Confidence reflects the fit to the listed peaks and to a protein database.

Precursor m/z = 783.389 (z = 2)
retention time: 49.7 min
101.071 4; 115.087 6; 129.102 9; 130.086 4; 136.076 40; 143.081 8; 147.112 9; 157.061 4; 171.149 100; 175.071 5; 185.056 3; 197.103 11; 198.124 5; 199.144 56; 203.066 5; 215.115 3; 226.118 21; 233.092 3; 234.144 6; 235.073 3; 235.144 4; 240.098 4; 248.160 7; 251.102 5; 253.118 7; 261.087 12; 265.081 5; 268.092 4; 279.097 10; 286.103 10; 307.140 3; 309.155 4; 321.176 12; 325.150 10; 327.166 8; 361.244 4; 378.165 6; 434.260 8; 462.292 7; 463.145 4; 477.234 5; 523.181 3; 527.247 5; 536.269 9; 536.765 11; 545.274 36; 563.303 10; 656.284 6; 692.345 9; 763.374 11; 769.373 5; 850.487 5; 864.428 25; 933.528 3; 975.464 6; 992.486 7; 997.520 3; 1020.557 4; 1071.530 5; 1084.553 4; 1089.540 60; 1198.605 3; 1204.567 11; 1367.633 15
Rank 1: VVYDPQTAEELSSK (99%)
Modified residues: none
Molecular formula: C68H108N16O26
Explained intensity: 77%
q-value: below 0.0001
Precursor neutral mass: 1564.763 Da
Order taken from the database: T7-A8
Peak assignments: 147.112 is y1, 234.144 is y2, 321.176 is y3, 434.260 is y4, 563.303 is y5, 692.345 is y6, 864.428 is y8, 992.486 is y9, 1089.540 is y10, 545.274 is y10(2+), 1204.567 is y11, 1367.633 is y12, 199.144 is b2, 477.234 is b4, 129.102 is y1-18, 130.086 is y1-17, 975.464 is y9-17, 1071.530 is y10-18, 536.269 is y10-18(2+), 536.765 is y10-17(2+), 171.149 is a2, 157.061 is int. SS-18, 175.071 is int. SS, 198.124 is int. PQ-28, 226.118 is int. PQ, 251.102 is int. YD-28, 279.097 is int. YD, 309.155 is int. PQT-18, 327.166 is int. PQT, 378.165 is int. VYD, 527.247 is int. PQTAE, 656.284 is int. PQTAEE, 101.071 is Q immonium, 136.076 is Y immonium

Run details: Origin (species): Drosophila melanogaster. The protease used was trypsin. Instrument: Q Exactive (fragmentation by HCD).